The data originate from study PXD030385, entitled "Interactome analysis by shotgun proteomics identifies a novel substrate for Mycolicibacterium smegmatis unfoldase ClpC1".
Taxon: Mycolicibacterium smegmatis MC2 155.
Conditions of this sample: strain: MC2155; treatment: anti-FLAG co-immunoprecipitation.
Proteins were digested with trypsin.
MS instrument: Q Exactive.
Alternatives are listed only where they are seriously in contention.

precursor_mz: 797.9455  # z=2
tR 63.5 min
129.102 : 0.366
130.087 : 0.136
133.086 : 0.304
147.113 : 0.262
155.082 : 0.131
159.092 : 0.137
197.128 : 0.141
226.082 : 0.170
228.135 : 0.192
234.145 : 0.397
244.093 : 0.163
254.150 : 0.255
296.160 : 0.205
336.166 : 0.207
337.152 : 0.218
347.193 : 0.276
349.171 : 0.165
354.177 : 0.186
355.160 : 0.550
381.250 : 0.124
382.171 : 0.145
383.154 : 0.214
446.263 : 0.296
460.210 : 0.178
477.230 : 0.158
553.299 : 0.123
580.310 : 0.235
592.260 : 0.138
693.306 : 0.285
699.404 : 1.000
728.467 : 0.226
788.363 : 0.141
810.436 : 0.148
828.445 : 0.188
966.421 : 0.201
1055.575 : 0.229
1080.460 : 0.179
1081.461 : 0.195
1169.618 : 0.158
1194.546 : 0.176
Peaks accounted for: y1 (147.113) | y3 (347.193) | y4 (446.263) | y7 (699.404) | y8 (828.445) | y11 (1055.575) | y12 (1169.618) | y1-H2O (129.102) | y1-NH3 (130.087) | y8-H2O (810.436) | b3-NH3 (296.160) | b6-NH3 (580.310) | internal GGL (228.135) | internal PGV (254.150) | internal PGVVAE (553.299)
Assignment: QIALNGGLEPGVVAEK
Confidence: probable
Formula: C70H119N19O23
Error: +2.4 ppm
Cleavages seen: 7 of 15
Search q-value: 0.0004
From protein: Chaperonin GroEL 2 (groEL2, A0QQU5)
Residues: 450-465
Protein's organism: Mycolicibacterium smegmatis
Precursor neutral mass: 1593.876 Da